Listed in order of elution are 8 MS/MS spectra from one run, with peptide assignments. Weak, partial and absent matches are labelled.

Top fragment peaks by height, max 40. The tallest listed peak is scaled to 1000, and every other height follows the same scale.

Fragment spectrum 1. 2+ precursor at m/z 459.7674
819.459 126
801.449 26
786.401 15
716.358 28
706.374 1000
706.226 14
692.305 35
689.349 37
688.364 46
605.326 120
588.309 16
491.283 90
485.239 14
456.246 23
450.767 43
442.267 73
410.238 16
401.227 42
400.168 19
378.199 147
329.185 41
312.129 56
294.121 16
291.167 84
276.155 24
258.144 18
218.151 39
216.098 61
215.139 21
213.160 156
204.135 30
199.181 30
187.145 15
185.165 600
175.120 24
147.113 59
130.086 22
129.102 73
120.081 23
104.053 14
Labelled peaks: y1 at 147.11, y2 at 204.14, y3 at 291.17, y4 at 378.20, y5 at 491.28, y6 at 605.33, y7 at 706.37, y8 at 819.46, b2 at 213.16, y1-H2O at 129.10, y1-NH3 at 130.09, y7-H2O at 688.36, y7-NH3 at 689.35, y8-H2O at 801.45, y8-H2O++ at 401.23, a2 at 185.17, precursor-H2O++ at 450.77, internal IT-CO at 187.15, internal IT at 215.14, internal TN at 216.10, internal ITN at 329.19, internal ITNL at 442.27
First choice: VITNLSSGK
Assignment confidence: 0.99
Elemental formula: C39H71N11O14; Bonds covered: 8 of 8; Protein's organism: Methanococcus maripaludis; Order not fixed by the main ion series: none

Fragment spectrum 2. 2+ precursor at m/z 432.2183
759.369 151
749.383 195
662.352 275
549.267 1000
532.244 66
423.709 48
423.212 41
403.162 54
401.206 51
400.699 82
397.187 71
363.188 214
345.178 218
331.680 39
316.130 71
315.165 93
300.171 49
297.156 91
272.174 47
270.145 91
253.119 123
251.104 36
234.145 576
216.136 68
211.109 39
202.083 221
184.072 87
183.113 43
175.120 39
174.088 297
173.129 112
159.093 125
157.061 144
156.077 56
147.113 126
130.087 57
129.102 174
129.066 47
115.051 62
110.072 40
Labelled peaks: y1 at 147.11, y2 at 234.15, y3 at 363.19, y4 at 549.27, y5 at 662.35, y5++ at 331.68, y6 at 749.38, b2 at 202.08, b3 at 315.17, y1-H2O at 129.10, y1-NH3 at 130.09, y2-H2O at 216.14, y3-H2O at 345.18, y4-NH3 at 532.24, b2-H2O at 184.07, b3-H2O at 297.16, a2 at 174.09, precursor-H2O++ at 423.21, internal IW-CO at 272.17, internal IW at 300.17, internal WE at 316.13, internal WES at 403.16, imm W at 159.09
First choice: NSIWESK
Assignment confidence: 0.99
Elemental formula: C38H58N10O13; Bonds covered: 6 of 6; Protein's organism: Methanococcus maripaludis; Order not fixed by the main ion series: none

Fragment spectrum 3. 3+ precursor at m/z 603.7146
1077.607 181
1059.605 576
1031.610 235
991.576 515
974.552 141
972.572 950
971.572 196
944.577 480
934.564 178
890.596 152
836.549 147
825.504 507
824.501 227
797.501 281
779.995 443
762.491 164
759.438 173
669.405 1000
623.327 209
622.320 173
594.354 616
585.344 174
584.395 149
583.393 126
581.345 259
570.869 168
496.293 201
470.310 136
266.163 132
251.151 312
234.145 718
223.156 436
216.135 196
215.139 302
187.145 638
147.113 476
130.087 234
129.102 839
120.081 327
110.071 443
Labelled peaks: y6 at 669.41, y7 at 797.50, y8 at 934.56, y14++ at 780.00, b2 at 251.15, b7 at 762.49, b10++ at 570.87, a2 at 223.16, imm H at 110.07
First choice: HIISVLVLHKPGVLQR
Assignment confidence: 0.90
Elemental formula: C84H145N25O19; Bonds covered: 5 of 15; Protein's organism: Methanococcus maripaludis; Order not fixed by the main ion series: H1-I2, I3-V7, P11-R16
Likely interfering peptide: TIVRLPSGFSK [z=2] - y1 at 147.11, b2 at 215.14, y2 at 234.15, b4 at 470.31, b5 at 583.39, y6 at 622.32, b8 at 824.50, b9 at 971.57

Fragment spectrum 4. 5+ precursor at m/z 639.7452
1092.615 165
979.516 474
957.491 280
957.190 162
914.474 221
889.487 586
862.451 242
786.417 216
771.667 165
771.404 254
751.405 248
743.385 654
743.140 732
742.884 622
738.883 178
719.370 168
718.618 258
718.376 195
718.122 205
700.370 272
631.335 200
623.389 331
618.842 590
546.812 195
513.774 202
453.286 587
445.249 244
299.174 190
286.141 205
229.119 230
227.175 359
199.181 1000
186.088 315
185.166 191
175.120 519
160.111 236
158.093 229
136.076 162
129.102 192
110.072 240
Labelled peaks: y8 at 889.49, y8++ at 445.25, y9++ at 513.77, y11++ at 618.84, y12++ at 700.37, y14++ at 786.42, b2 at 227.18, y1-H2O at 129.10, a2 at 199.18, internal VEG at 286.14, imm H at 110.07, imm Y at 136.08
First choice: IIVEGVVNKKQDGNETAYPIHPSNVMITK
Assignment confidence: 0.60

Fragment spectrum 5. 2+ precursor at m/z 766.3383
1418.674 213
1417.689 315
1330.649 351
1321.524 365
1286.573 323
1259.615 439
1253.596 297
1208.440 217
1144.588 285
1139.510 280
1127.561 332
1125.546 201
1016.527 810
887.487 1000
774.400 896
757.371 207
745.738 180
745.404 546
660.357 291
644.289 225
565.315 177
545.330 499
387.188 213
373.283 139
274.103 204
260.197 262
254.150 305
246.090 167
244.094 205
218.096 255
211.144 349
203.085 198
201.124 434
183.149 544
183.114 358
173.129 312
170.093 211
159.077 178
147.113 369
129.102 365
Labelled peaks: y5 at 565.32, y10 at 1125.55, y12 at 1253.60
First choice: MM[Oxidation]GATNDMVLYGGR
Assignment confidence: 0.30
Could also be: M[Oxidation]MGATNDMVLYGGR, 0.30
Likely interfering peptide: ISADQELNDGDIIK [z=2] - y1 at 147.11, b2 at 201.12, y2 at 260.20, y3 at 373.28, b4 at 387.19, y5 at 545.33, b6 at 644.29, y6 at 660.36, b7 at 757.37, y7 at 774.40, y8 at 887.49, y9 at 1016.53, y10 at 1144.59, y11 at 1259.62, y12 at 1330.65, y13 at 1417.69

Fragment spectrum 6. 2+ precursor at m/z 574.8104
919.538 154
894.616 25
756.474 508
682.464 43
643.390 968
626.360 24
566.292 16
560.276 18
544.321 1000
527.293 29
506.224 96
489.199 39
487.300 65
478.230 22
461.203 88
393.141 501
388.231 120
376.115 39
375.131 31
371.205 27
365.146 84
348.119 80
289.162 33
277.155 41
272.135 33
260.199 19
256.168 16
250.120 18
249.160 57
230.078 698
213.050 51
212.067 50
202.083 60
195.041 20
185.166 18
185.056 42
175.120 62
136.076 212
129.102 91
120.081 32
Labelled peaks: y1 at 175.12, y2 at 289.16, y3 at 388.23, y4 at 487.30, y5 at 544.32, y6 at 643.39, y7 at 756.47, y8 at 919.54, b2 at 230.08, b3 at 393.14, b4 at 506.22, y2-NH3 at 272.14, y3-NH3 at 371.21, y5-NH3 at 527.29, y6-NH3 at 626.36, b2-H2O at 212.07, b2-NH3 at 213.05, b3-H2O at 375.13, b3-NH3 at 376.12, b4-NH3 at 489.20, a2 at 202.08, a3 at 365.15, a4 at 478.23, precursor-NH3++ at 566.29, internal YL-CO at 249.16, internal VGV at 256.17, internal YL at 277.16, imm Y at 136.08
First choice: DNYLVGVVNR
Assignment confidence: 0.99
Elemental formula: C50H81N15O16; Bonds covered: 8 of 9; Protein's organism: Methanococcus maripaludis; Order not fixed by the main ion series: D1-N2

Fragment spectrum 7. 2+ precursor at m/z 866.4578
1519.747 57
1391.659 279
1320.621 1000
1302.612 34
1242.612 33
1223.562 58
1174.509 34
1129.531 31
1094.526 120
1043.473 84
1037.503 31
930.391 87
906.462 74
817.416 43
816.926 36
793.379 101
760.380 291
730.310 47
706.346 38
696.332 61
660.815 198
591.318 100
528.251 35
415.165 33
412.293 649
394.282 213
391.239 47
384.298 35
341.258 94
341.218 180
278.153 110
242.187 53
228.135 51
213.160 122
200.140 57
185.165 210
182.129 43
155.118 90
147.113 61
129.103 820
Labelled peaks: y1 at 147.11, y2 at 278.15, y3 at 391.24, y5 at 591.32, y6 at 706.35, y7 at 793.38, y8 at 906.46, y9 at 1037.50, y10 at 1094.53, y11 at 1223.56, y12 at 1320.62, y12++ at 660.82, y13 at 1391.66, y13++ at 696.33, y14 at 1519.75, y14++ at 760.38, y15++ at 816.93, b2 at 213.16, b3 at 341.26, b4 at 412.29, y1-H2O at 129.10, y12-H2O at 1302.61, b4-H2O at 394.28, a2 at 185.17, a4 at 384.30, internal KA at 200.14, internal IK at 242.19, internal PEGM at 415.17, internal PEGML at 528.25
First choice: VIKAPEGMLSDAEIMK
Assignment confidence: 0.99
Elemental formula: C75H130N18O24S2; Bonds covered: 14 of 15; Protein's organism: Methanococcus maripaludis; Order not fixed by the main ion series: A12-E13

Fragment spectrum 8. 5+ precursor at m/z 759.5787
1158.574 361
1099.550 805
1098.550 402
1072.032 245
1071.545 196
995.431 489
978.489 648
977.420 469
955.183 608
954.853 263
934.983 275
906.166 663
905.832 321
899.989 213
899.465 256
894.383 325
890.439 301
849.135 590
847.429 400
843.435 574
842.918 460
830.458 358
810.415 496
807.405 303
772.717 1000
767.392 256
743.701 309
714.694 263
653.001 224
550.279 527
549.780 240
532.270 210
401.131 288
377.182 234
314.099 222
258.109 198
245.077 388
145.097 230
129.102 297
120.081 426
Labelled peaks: y8++ at 532.27, y13++ at 807.41, y14++ at 842.92, y15++ at 899.47, y16++ at 934.98, y17++ at 978.49, y18++ at 1071.55, y18+++ at 714.69, y19+++ at 743.70, y20++ at 1158.57, y20+++ at 772.72, y21+++ at 810.42, b7 at 894.38, b8 at 995.43, b8-H2O at 977.42, internal EQ at 258.11, imm F at 120.08
First choice: YMHEYGLTIEQLSSWSAIAHENAVHNKYAQFR
Assignment confidence: 0.90
Elemental formula: C171H249N47O50S; Bonds covered: 12 of 31; Protein's organism: Methanococcus maripaludis; Order not fixed by the main ion series: Y1-L7, I9-Q11, H20-V24, H25-R32

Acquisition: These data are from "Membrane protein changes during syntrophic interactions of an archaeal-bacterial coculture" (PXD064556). Species in the dataset: Nitratidesulfovibrio vulgaris str. Hildenborough and Methanococcus maripaludis S2. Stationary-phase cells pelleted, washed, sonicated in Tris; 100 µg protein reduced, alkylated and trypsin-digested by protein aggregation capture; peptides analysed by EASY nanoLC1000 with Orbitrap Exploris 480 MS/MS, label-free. Conditions of this sample: treatment: monoculture; material: whole cells; medium: CCMA medium, anaerobic, 37 °C; time: stationary phase. Proteins were cut into peptides with trypsin. Fragmentation: HCD; instrument: Orbitrap Exploris 480.